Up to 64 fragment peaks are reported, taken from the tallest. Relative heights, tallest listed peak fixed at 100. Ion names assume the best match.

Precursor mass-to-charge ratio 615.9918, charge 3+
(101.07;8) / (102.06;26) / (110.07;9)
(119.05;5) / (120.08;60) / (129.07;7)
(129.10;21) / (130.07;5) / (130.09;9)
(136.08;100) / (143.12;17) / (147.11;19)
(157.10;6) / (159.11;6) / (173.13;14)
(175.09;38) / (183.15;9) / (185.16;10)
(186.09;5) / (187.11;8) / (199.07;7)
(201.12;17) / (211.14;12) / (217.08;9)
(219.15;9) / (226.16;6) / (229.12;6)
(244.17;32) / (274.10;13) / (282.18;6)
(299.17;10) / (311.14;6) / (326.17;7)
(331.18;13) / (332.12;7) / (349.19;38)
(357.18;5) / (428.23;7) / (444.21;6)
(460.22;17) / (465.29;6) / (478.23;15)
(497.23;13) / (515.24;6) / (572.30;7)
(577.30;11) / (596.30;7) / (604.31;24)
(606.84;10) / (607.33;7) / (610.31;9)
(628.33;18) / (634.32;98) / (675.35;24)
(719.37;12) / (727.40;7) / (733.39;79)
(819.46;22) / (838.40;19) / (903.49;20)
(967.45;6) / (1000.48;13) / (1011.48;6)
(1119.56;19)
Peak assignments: 147.11 [y1 +K]; 349.19 [y2 +W[Oxidation]]; 478.23 [y3 +E]; 577.30 [y4 +V]; 634.32 [y5 +G]; 733.39 [y6 +V]; 903.49 [y8 +GI]; 1119.56 [y10 +SE]; 201.12 [b2 +LS]; 628.33 [b6]; 727.40 [b7 +V]; 1000.48 [b10 +SEG]; 129.10 [y1-H2O]; 130.09 [y1-NH3]; 331.18 [y2-H2O]; 460.22 [y3-H2O]; 282.18 [b3-H2O]; 173.13 [a2]; 610.31 [precursor-NH3+++]; 274.10 [int(SEG)]; 299.17 [int(QAV)]; 357.18 [int(VEQ)]; 444.21 [int(SVEQ)]; 101.07 [Imm-Q]; 102.06 [Imm-E]
Best hit: LSVEQAVSEGIVGVEW[Oxidation]K (confidence 0.90)
Modifications: oxidation on W16 | Formula: C82H132N20O28 | Monoisotopic mass: 1844.9520 Da | Mass error: +0.9 ppm | Share of listed intensity explained: 48% | Bond coverage: 11 of 16 | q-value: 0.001 | Neutral mass: 1844.954 Da

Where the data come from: The sample was prepared from Danio rerio. The study tests how loss of Opa1, the gene behind autosomal optic atrophy, affects mitochondrial proteins in vivo, using zebrafish opa1 crispant larvae. Heads of opa1 crispant and buffer-injected control larvae at about 123 hours post fertilisation were compared by label-free proteomics. Sample conditions: material: larval heads. Peptides were generated by digestion with trypsin. The measurements were made on Q Exactive. Charge deconvolution was applied to those fragments whose charge was readable.